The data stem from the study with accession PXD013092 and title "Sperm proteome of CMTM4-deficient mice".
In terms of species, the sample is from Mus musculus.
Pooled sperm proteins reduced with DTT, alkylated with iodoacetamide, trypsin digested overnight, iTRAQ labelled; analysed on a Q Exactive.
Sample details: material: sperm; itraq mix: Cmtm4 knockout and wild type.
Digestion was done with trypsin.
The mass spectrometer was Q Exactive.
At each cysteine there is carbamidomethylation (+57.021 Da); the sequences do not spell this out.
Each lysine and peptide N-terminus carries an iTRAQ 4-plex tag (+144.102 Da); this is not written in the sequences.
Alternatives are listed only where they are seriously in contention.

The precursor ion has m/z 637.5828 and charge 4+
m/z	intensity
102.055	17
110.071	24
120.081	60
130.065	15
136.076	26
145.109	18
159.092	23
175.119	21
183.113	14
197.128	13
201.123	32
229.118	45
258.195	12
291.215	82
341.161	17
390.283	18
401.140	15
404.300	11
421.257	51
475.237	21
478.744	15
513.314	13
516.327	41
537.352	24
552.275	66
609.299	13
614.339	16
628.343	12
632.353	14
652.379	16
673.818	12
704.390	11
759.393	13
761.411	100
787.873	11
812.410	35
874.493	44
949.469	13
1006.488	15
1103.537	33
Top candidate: LYPWGIVEVENPGHCDFVK
Reliability: 90%
Precursor error: +5.9 ppm | Intensity explained: 80% | Cleavages seen: 16 of 18 | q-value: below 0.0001 | From protein: Septin-4 (Septin4, P28661) | Position in protein: 364-382 | Precursor neutral mass: 2546.302 Da
Peak labels: 102.06 immonium E | 110.07 immonium H | 120.08 immonium F | 136.08 immonium Y | 145.11 cleaved tag | 159.09 immonium W | 201.12 internal-VE-CO | 229.12 internal-VE | 258.20 b1 | 291.22 y1 | 341.16 internal-PWG | 390.28 y2 | 421.26 b2 | 475.24 y6++ | 537.35 y3 | 552.28 y8++ | 609.30 y9++ | 652.38 y4 | 673.82 y10++ | 704.39 b4 | 761.41 b5 | 787.87 y12++ | 812.41 y5 | 874.49 b6 | 949.47 y6 | 1006.49 y7 | 1103.54 y8